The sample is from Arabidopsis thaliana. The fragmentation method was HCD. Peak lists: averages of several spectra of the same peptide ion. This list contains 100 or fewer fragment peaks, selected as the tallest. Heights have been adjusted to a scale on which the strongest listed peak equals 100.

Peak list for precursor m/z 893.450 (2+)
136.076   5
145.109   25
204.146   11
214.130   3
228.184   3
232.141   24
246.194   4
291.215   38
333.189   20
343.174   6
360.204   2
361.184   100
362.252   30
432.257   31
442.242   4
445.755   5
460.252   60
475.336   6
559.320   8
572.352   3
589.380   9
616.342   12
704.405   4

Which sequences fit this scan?
[iTRAQ4plex]-SEVVGYMGDDNLAK[iTRAQ4plex], 99%

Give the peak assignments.
361.18 is b2; 460.25 is b3; 291.22 is y1; 432.26 is a3; 362.25 is y2; 145.11 is tag ion; 232.14 is b1; 333.19 is a2; 616.34 is b5; 204.15 is a1; 589.38 is y4; 559.32 is b4; 475.34 is y3; 343.17 is b2-H2O; 136.08 is immonium Y; 704.41 is y5; 442.24 is b3-H2O; 572.35 is y4-NH3

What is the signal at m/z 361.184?
Assignment for m/z 361.184: b2, i.e. the first 2 residues (SE), charge 1+.

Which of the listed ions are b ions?
b1, b2, b3, b4 and b5.